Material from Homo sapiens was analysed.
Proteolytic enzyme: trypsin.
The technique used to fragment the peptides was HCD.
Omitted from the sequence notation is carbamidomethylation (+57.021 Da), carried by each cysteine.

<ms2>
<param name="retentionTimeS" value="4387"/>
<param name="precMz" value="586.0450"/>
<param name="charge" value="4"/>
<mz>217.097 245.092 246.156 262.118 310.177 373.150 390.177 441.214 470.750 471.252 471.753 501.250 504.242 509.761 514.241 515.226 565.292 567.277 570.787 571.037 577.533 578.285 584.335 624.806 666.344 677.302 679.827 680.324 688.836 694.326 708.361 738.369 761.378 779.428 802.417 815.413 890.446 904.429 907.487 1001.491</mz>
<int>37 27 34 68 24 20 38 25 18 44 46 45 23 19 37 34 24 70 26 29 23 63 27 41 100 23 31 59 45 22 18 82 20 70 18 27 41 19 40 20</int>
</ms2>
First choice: (carb)-QAFNAYKVQTEKEEKEEAR (fairly confident)
PTMs: carbamylation on the N-terminus
Calculated monoisotopic mass: 2340.1346 Da
Intensity explained: 34%
Cleavages seen: 9 of 18
Protein match: Pre-mRNA-processing factor 40 homolog A (PRPF40A, O75400)
Protein's organism: Homo sapiens
What each peak is: {"246.156": "y2+", "373.150": "b3-NH3+", "390.177": "b3+", "501.250": "y8-NH3++", "504.242": "y4+", "509.761": "y8++", "624.806": "y10++", "679.827": "y11-H2O++", "680.324": "y11-NH3++", "688.836": "y11++", "738.369": "y12++", "761.378": "y6+", "802.417": "y13++", "1001.491": "y8-NH3+"}